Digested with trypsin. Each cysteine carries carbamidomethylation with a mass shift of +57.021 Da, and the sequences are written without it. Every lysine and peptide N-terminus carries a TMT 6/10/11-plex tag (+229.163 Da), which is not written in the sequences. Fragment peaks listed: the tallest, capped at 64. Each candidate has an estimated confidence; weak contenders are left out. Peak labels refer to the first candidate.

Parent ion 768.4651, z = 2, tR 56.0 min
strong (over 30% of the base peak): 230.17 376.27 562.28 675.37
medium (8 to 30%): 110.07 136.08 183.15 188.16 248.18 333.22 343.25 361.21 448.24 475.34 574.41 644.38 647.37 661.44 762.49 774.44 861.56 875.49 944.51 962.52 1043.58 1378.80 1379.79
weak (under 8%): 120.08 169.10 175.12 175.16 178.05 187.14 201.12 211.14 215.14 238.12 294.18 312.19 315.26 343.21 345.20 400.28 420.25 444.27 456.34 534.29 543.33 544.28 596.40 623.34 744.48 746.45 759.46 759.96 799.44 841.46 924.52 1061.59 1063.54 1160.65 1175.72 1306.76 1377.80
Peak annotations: y1 = 376.27 | y2 = 475.34 | y3 = 574.41 | y4 = 661.44 | y5 = 762.49 | y6 = 861.56 | y9 = 1175.72 | b1 = 361.21 | b2 = 448.24 | b3 = 562.28 | b4 = 675.37 | b5 = 774.44 | b6 = 875.49 | b7 = 962.52 | b8 = 1061.59 | b9 = 1160.65 | y5-18 = 744.48 | b3-18 = 544.28 | b7-18 = 944.51 | b8-18 = 1043.58 | a1 = 333.22 | a2 = 420.25 | a3 = 534.29 | a4 = 647.37 | a5 = 746.45 | precursor-18^2 = 759.46 | precursor-17^2 = 759.96 | internal VT = 201.12 | cleaved tag = 230.17
Candidates, best first:
1. MSNLVTSVVK [very high]
Theoretical neutral mass: 1534.9158 Da; Matched intensity: 64%; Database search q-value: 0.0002